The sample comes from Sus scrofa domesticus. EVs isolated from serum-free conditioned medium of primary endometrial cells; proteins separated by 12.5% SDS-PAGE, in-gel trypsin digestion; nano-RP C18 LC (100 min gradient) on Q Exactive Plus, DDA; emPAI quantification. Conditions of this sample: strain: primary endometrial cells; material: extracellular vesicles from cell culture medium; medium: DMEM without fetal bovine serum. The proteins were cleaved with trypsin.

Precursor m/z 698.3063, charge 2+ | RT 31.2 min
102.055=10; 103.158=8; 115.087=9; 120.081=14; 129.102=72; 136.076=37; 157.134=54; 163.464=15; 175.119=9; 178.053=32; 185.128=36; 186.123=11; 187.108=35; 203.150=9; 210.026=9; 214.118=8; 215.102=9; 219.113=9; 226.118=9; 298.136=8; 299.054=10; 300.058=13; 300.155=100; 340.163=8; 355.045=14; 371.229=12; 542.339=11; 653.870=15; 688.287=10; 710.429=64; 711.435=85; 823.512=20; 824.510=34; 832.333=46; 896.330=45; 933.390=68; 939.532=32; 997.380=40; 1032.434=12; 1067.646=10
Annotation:
175.119: y1 +R
896.330: y8
997.380: y9 +T
185.128: b2 +AL
300.155: b3 +D
688.287: y6-CH4SO
933.390: y9-CH4SO
157.134: a2
102.055: Imm-E
Shortlist:
* ALDVTGSDDEM(ox)AR (probable, 90%)
Mods: oxidation on M11
Elemental formula: C54H90N16O25S
Calculated mass: 1394.5984 Da
Precursor error: -0.2 ppm
Share of listed intensity explained: 35%
Bonds covered: 5 of 12